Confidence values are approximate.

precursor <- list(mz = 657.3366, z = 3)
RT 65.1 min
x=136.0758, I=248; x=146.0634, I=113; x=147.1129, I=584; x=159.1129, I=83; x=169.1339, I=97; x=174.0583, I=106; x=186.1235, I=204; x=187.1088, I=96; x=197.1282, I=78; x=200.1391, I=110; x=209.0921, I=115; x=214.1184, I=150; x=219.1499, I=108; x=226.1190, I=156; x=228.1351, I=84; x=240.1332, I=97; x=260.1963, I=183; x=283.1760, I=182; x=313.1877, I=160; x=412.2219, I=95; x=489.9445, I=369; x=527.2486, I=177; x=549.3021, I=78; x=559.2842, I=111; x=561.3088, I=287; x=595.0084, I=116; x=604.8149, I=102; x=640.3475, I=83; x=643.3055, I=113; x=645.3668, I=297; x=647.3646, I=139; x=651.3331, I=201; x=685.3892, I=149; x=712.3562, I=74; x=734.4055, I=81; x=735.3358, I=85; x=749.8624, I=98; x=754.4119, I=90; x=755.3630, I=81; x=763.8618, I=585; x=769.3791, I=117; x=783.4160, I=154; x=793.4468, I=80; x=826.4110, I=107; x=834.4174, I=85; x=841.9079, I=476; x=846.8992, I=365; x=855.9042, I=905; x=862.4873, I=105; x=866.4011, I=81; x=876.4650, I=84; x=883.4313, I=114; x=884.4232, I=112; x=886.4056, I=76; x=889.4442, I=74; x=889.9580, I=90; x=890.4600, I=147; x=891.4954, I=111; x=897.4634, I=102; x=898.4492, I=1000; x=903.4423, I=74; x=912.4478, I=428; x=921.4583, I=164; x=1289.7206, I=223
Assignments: y1 (147.1129), y2 (260.1963), y7 (685.3892), y13²⁺ (734.4055), y15³⁺ (561.3088), b1 (174.0583), b10²⁺ (643.3055), b13²⁺ (763.8618), b15²⁺ (855.9042), b16²⁺ (912.4478), y14-NH3²⁺ (783.4160), y16-H2O²⁺ (889.9580), y16-NH3²⁺ (890.4600), b15-H2O²⁺ (846.8992), b16-H2O²⁺ (903.4423), a1 (146.0634), prec-H2O³⁺ (651.3331), NLPS internal (412.2219)
Likeliest peptide: (ac)-MDVDGRWRNLPSGPSLK
Confidence: 0.90
Modifications: acetylation on the N-terminus; Formula: C85H136N26O26S; Calculated monoisotopic mass: 1968.9840 Da; Precursor error: +2.0 ppm; Backbone bonds with an ion: 7 of 16; Protein's organism: Mus musculus; Precursor neutral mass: 1968.988 Da; Residues whose order the peaks leave open: V3-D4, G5-L10, P11-G13, P14-S15

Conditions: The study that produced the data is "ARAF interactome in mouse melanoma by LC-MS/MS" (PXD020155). Material from Mus musculus was analysed. The enzyme used for digestion was trypsin. Acquisition: HCD on Q Exactive HF-X.